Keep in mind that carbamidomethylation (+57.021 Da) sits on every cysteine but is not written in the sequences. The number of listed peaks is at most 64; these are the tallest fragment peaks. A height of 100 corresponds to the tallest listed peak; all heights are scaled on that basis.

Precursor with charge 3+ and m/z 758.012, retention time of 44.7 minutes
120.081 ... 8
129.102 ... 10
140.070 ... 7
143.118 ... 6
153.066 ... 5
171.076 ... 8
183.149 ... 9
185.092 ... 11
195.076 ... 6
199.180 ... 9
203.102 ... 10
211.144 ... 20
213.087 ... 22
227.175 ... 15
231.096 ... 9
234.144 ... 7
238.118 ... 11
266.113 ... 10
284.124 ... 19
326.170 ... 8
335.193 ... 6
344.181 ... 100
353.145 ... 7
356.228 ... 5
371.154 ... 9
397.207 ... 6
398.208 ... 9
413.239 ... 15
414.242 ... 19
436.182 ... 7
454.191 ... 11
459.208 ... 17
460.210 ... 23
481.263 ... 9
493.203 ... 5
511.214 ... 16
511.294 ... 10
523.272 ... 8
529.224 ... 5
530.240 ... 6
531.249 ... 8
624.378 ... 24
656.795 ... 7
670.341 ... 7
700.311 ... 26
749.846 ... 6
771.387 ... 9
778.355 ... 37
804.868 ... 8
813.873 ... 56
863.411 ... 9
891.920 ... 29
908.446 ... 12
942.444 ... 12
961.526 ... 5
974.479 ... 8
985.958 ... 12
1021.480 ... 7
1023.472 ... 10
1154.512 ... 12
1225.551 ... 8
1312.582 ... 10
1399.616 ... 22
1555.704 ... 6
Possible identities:
1) ETASTGVAGVSSAMDHTFSTTSK (prob. 90%)
Modified residues: none; Chemical formula: C93H150N26O38S; Theoretical neutral mass: 2271.0325 Da; Share of listed intensity explained: 49%; Bond coverage: 19 of 22; Measured neutral mass: 2271.014 Da; Order not shown by the fragments: E1-T2, S19-T20, S22-K23
What each peak is: imm F 120.081 | y(1)-H2O 129.102 | a(2) 203.102 | b(2)-H2O 213.087 | b(2) 231.096 | y(2) 234.144 | b(3)-H2O 284.124 | y(3) 335.193 | b(4)-H2O 371.154 | y(5) 523.272 | b(6)-H2O 529.224 | y(12)(2+) 656.795 | y(6) 670.341 | y(13)(2+) 700.311 | y(14)(2+) 749.846 | y(7) 771.387 | y(15)(2+) 778.355 | y(16)-H2O(2+) 804.868 | y(16)(2+) 813.873 | y(17)(2+) 863.411 | y(18)(2+) 891.920 | y(8) 908.446 | y(19)(2+) 942.444 | y(20)(2+) 985.958 | y(21)(2+) 1021.480 | y(9) 1023.472 | y(10) 1154.512 | y(11) 1225.551 | y(12) 1312.582 | y(13) 1399.616 | y(15) 1555.704

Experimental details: Sampled organism(s): Homo sapiens. Fragmentation used: HCD.